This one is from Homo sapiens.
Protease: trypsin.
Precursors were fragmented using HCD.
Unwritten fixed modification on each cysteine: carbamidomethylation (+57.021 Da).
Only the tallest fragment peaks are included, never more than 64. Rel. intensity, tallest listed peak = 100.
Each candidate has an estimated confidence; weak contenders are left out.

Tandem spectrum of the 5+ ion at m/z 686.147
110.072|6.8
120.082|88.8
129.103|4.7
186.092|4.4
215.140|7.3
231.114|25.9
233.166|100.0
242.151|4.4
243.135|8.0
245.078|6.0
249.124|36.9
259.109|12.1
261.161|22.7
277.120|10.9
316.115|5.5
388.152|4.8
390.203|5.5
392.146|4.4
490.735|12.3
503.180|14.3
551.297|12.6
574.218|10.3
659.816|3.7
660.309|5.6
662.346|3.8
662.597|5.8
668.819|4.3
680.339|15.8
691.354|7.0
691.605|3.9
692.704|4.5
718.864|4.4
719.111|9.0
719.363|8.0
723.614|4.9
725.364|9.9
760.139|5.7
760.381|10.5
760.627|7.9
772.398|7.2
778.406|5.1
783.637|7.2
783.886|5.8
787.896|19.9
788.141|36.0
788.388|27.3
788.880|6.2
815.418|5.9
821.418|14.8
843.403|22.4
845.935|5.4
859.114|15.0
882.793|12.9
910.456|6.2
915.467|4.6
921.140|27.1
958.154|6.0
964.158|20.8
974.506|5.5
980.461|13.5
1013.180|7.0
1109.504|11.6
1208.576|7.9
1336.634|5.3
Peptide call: FIEFEDALEQEKKELQIQVEHYEFQTR
Confidence in the match: confident
Mods: none; Formula: C155H232N38O50; Monoisotopic mass: 3425.6780 Da; Bonds covered: 20 of 26; From protein: C-Jun-amino-terminal kinase-interacting protein 3 (MAPK8IP3, Q9UPT6); Protein positions: 108-134; Taxon: Homo sapiens; Order not shown by the fragments: F1-I2, Q10-E11, L15-Q16, F24-R27
Peak assignments: 233.166 -> a2; 120.082 -> F immonium; 249.124 -> internal EF-CO; 921.140 -> y22^3+; 261.161 -> b2; 843.403 -> y6; 964.158 -> y23^3+; 680.339 -> y5; 859.114 -> y20^3+; 821.418 -> y19^3+; 980.461 -> y7; 882.793 -> y21^3+; 551.297 -> y4; 490.735 -> y7^2+; 259.109 -> internal EF-H2O; 1109.504 -> y8; 277.120 -> internal EF; 725.364 -> y11^2+; 243.135 -> internal IE; 1208.576 -> y9; 215.140 -> internal IE-CO; 1013.180 -> y24^3+; 110.072 -> H immonium; 910.456 -> y14^2+; 245.078 -> internal ED; 660.309 -> y10-NH3^2+; 390.203 -> b3; 974.506 -> y15^2+; 316.115 -> internal EDA; 845.935 -> y13^2+; 1336.634 -> y10; 778.406 -> y18^3+; 692.704 -> y16^3+; 242.151 -> internal LQ; 392.146 -> internal FED; 668.819 -> y10^2+; 659.816 -> y10-H2O^2+